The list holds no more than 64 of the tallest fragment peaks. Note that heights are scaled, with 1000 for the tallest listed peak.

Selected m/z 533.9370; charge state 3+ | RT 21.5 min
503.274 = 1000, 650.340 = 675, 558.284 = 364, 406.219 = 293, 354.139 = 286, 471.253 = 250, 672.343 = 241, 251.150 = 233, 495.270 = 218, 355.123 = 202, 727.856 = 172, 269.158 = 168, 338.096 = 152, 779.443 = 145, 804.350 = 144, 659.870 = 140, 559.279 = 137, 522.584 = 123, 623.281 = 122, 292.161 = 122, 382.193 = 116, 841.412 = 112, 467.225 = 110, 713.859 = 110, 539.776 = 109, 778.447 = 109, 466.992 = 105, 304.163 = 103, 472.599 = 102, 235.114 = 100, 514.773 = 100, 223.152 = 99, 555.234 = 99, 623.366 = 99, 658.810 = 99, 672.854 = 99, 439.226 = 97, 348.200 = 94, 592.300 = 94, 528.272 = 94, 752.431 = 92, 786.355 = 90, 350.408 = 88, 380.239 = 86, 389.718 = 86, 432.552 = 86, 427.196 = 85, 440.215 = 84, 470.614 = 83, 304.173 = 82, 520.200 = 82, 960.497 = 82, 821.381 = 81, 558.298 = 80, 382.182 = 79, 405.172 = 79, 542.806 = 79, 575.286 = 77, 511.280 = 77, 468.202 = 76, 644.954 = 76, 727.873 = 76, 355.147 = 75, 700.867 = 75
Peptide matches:
1. QQDLSSYKFPHLH 0.99
Modified residues: none; Molecular formula: C73H106N20O21; Calculated mass: 1598.7841 Da; Precursor mass error: +3.1 ppm; Share of listed intensity explained: 55%; Protein's organism: Mus musculus
Matched peaks: y2+ (269.158), y3+ (406.219), y4+ (503.274), y5+ (650.340), y6+ (778.447), y6++ (389.718), y7++ (471.253), y8++ (514.773), y9++ (558.284), y11++ (672.343), y2-H2O+ (251.150), y12-NH3++ (727.856), b3-H2O+ (354.139), b3-NH3+ (355.123), b4-H2O+ (467.225), b4-NH3+ (468.202), b5-NH3+ (555.234), b7-H2O+ (804.350), b12-H2O++ (713.859), int. PHL (348.200), int. FPHL (495.270)

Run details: Sampled organism(s): Mus musculus. Sample conditions: material: kidney; extract: endogenous peptide extract. No protease was added before measurement. Tandem mass spectra were obtained on timsTOF HT.